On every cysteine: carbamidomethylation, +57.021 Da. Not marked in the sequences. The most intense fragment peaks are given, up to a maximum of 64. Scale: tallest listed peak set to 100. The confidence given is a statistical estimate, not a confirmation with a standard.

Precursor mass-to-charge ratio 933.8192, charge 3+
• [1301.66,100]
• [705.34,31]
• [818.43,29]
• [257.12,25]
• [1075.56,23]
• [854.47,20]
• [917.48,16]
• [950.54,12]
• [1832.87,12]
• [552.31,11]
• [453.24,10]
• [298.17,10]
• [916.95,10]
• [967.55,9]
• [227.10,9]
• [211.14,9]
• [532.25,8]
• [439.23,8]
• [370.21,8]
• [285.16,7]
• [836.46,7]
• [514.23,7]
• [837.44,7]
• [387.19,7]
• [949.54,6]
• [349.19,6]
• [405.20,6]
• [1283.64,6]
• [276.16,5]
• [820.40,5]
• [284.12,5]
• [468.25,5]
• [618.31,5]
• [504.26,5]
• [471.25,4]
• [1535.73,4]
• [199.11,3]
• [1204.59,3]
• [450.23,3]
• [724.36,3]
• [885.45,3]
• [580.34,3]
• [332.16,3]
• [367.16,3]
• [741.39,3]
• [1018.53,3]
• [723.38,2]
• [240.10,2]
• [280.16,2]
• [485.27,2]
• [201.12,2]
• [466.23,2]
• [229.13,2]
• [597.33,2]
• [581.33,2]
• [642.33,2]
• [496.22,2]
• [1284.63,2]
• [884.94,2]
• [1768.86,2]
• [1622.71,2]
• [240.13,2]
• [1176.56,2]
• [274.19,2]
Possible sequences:
- NAALTVGNILPLSSM[+15.9949]PEGTVISNVEEK (secure)
Modified residues: oxidation on M15; Formula: C120H203N31O43S; Monoisotopic mass: 2798.4372 Da; Mass error: -0.5 ppm; Bonds covered: 18 of 26; Organism: Verticillium dahliae; Precursor neutral mass: 2798.436 Da; Residues whose order the peaks leave open: N1-A3, V6-N8, P11-S13, S14-M15, E26-K27
Assignments: int PE-CO = 199.11; int TV = 201.12; int LP = 211.14; int PE = 227.10; a3 = 229.13; b3-NH3 = 240.10; b3 = 257.12; y2 = 276.16; int PLS-H2O = 280.16; int PEG = 284.12; int GNI = 285.16; int PLS = 298.17; b4 = 370.21; y3-H2O = 387.19; y3 = 405.20; b5-H2O = 453.24; b5 = 471.25; y4 = 504.26; int PLSSM[+15.9949] = 532.25; b6-H2O = 552.31; y5 = 618.31; y12-H2O²⁺ = 642.33; y6 = 705.34; b8-H2O = 723.38; b8-NH3 = 724.36; b8 = 741.39; y7 = 818.43; b9-H2O = 836.46; b9-NH3 = 837.44; b9 = 854.47; y17²⁺ = 916.95; y8 = 917.48; b10-H2O = 949.54; b10-NH3 = 950.54; b10 = 967.55; y9 = 1018.53; y10 = 1075.56; y11 = 1204.59; y12-H2O = 1283.64; y12-NH3 = 1284.63; y12 = 1301.66; y14 = 1535.73; y17 = 1832.87

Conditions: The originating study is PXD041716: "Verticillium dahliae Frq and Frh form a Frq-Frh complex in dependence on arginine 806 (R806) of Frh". Organism: Verticillium dahliae JR2. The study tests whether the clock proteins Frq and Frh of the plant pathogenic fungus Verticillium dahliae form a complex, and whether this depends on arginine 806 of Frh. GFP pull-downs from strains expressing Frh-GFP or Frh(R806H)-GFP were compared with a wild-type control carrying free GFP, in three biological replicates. Sample details: strain: JR2; material: mycelium; medium: simulated xylem medium; time: 2 days; extract: GFP pull-down eluate. Enzyme used for proteolysis: trypsin. Note that the instrument was Q Exactive HF. Charge deconvolution was applied to those fragments whose charge was readable.